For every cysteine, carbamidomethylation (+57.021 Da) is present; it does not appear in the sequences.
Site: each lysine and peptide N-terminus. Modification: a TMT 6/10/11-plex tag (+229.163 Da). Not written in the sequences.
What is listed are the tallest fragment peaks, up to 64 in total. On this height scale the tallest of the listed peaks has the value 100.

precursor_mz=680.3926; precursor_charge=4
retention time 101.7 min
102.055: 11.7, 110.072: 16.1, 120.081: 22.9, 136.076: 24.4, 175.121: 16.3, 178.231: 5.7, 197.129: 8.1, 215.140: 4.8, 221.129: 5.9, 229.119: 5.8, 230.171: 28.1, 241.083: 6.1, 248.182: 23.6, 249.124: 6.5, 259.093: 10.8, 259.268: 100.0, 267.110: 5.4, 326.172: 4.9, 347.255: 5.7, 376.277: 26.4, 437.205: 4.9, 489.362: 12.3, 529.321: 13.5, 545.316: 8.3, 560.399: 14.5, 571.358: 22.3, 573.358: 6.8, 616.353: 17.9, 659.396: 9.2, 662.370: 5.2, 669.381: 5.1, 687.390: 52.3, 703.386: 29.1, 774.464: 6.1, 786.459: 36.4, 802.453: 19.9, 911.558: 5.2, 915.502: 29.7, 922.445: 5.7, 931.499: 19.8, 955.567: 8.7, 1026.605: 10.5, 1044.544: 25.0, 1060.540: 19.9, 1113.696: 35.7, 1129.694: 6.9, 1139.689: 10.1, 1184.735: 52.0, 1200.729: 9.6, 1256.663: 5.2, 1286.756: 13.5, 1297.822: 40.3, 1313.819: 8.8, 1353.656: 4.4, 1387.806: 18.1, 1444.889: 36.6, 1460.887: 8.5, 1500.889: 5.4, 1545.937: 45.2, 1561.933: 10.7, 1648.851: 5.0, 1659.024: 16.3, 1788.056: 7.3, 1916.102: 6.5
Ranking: not identified
Measured neutral mass: 2717.541 Da

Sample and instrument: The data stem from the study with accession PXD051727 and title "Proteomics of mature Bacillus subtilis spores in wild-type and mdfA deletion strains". Taxon: Bacillus subtilis PY79. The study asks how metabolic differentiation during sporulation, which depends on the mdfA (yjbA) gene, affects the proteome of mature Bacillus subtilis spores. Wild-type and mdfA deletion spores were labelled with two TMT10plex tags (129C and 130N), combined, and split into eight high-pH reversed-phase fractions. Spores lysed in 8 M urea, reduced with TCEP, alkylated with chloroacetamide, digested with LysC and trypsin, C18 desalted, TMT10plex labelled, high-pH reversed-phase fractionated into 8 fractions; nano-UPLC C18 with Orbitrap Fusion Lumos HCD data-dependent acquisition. The sample: strain: PY79; material: mature spores; extract: high pH reversed-phase peptide fraction; fraction: 5. Digestion of the proteins employed trypsin.